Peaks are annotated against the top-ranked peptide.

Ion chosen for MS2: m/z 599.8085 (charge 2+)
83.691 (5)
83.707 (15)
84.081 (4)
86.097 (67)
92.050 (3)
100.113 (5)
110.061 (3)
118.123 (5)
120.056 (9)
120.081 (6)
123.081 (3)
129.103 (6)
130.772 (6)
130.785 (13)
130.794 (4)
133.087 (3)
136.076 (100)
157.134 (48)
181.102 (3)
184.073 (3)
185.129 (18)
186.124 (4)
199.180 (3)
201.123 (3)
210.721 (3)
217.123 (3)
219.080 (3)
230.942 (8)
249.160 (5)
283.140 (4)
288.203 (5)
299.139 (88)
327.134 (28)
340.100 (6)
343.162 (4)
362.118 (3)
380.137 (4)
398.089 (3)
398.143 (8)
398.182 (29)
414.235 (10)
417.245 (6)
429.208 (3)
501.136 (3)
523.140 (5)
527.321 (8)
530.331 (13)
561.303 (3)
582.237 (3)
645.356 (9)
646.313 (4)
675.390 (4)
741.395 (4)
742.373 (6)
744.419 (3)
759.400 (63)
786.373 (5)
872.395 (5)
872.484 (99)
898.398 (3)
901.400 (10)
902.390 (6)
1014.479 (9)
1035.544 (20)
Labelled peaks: imm. L/I 86.10; imm. Y 136.08; y_2 288.20; a_2 299.14; b_2 327.13; internal LND 343.16; y_3 417.25; y_4 530.33; y_5 645.36; y_6-H2O 741.40; y_6-NH3 742.37; y_6 759.40; y_7 872.48; y_8 1035.54
Candidates:
* YYLNDLERI | 99%
Elemental formula: C55H83N13O17 | Explained intensity: 60% | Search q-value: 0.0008 | Order not fixed by the main ion series: R8-I9

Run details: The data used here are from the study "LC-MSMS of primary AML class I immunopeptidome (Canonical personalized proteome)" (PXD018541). Sample species: Homo sapiens. Conditions of this sample: material: leukemic blasts; clinical group: acute myeloid leukemia; extract: MHC class I peptides. Take into account that no protease digestion was applied to these peptides. What were the spectra measured on? Q Exactive HF.